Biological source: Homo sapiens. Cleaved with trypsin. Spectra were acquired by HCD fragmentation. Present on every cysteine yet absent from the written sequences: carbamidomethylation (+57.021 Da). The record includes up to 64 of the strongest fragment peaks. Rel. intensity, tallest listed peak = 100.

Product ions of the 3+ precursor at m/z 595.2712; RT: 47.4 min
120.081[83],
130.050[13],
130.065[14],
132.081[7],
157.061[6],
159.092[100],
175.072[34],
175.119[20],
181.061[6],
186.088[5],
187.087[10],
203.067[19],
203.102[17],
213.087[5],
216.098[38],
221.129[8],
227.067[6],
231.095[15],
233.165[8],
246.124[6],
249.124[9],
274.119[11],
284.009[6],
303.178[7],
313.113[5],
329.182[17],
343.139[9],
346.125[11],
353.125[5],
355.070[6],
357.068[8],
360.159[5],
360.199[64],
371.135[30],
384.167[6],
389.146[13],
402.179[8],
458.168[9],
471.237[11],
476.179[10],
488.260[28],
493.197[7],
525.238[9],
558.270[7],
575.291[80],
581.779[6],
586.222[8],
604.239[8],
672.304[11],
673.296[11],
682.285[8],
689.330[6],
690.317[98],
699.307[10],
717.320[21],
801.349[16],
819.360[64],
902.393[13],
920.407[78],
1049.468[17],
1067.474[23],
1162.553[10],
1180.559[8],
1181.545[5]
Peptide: DSWSQLFTEDSQGQR (confidence 99%)
Monoisotopic mass: 1782.7809 Da; Matched intensity: 89%; Bond coverage: 13 of 14; Protein match: Aurora kinase A- and ninein-interacting protein (AUNIP, Q9H7T9); Position in protein: 282-296; Order taken from the database: D1-S2
Labelled peaks: immonium F = 120.081; immonium W = 159.092; a2 = 175.072; y1 = 175.119; int QG = 186.088; b2 = 203.067; int TE-CO = 203.102; int TE-H2O = 213.087; int SQ = 216.098; int FT-CO = 221.129; int TE = 231.095; int SW-CO = 246.124; int FT = 249.124; int SW = 274.119; y2 = 303.178; int SQL = 329.182; int TED = 346.125; y3 = 360.199; b3-H2O = 371.135; int WSQ-H2O = 384.167; b3 = 389.146; int WSQ = 402.179; b4-H2O = 458.168; y4-NH3 = 471.237; b4 = 476.179; y4 = 488.260; int FTED = 493.197; y9-H2O(2+) = 525.238; y5 = 575.291; y10-H2O(2+) = 581.779; b5-H2O = 586.222; b5 = 604.239; y6-H2O = 672.304; y6-NH3 = 673.296; y12-H2O(2+) = 689.330; y6 = 690.317; b6-H2O = 699.307; b6 = 717.320; y7-H2O = 801.349; y7 = 819.360; y8-H2O = 902.393; y8 = 920.407; y9-H2O = 1049.468; y9 = 1067.474; y10-H2O = 1162.553; y10 = 1180.559